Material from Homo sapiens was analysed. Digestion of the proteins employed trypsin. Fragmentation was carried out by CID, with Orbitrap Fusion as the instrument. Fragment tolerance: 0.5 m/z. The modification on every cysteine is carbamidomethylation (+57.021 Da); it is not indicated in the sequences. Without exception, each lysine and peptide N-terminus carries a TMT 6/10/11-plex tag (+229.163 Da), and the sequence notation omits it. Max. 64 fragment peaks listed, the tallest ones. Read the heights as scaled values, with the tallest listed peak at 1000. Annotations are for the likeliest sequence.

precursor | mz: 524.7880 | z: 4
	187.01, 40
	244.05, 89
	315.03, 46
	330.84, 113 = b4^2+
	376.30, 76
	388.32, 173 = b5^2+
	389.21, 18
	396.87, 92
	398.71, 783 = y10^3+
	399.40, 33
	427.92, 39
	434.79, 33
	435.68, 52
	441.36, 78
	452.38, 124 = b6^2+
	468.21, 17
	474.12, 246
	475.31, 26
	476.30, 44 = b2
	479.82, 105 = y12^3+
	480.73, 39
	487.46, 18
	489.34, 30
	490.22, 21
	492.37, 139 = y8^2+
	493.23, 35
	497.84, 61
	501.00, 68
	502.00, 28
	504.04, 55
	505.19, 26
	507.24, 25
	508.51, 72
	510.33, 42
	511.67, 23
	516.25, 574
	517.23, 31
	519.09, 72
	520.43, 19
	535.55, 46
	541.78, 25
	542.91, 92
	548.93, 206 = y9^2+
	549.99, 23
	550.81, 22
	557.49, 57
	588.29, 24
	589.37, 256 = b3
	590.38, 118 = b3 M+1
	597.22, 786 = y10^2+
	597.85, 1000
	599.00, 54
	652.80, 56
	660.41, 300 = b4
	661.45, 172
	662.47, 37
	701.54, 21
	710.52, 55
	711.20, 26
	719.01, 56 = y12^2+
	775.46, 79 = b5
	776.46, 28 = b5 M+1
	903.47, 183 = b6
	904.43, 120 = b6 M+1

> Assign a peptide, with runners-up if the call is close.
  VFLADQPIEAPEEPRR	0.99

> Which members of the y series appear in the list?
y8, y9, y10 and y12.